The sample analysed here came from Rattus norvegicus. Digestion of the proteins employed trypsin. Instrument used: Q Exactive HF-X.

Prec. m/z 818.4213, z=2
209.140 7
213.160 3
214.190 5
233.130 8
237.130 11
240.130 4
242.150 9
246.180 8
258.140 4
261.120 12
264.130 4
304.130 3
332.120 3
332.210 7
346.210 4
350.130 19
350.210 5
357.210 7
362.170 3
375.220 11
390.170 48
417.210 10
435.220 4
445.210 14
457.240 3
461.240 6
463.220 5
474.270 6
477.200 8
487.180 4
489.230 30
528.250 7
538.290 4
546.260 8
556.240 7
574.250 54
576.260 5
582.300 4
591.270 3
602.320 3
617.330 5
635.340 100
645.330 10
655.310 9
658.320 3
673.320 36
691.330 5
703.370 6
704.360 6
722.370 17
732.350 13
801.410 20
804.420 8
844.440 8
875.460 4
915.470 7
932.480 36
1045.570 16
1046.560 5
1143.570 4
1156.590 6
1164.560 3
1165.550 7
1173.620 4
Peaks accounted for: y3 +AQK at 346.210, y4 +Q at 474.270, y5 +Q at 602.320, y6 +T at 703.370, y7 +T at 804.420, y8 +A at 875.460, y9 +G at 932.480, y10 +I at 1045.570, y11 +Q at 1173.620, b3 +EGY at 350.130, b4 +L at 463.220, b5 +Q at 591.270, b6 +I at 704.360, y2-NH3 at 258.140, y4-NH3 at 457.240, y11-NH3 at 1156.590, y12-NH3(2+) at 635.340, b3-H2O at 332.120, b4-H2O at 445.210, b5-NH3 at 574.250, b9-H2O at 915.470, a4 at 435.220, int. LQ at 242.150
Call: EGYLQIGATTQQAQK
Confidence: very high, 99%
Chemical formula: C70H114N20O25; Mass error: +1.0 ppm; Share of listed intensity explained: 46%; Cleavages seen: 10 of 14; Stretches of unproven order: E1-Y3, A13-K15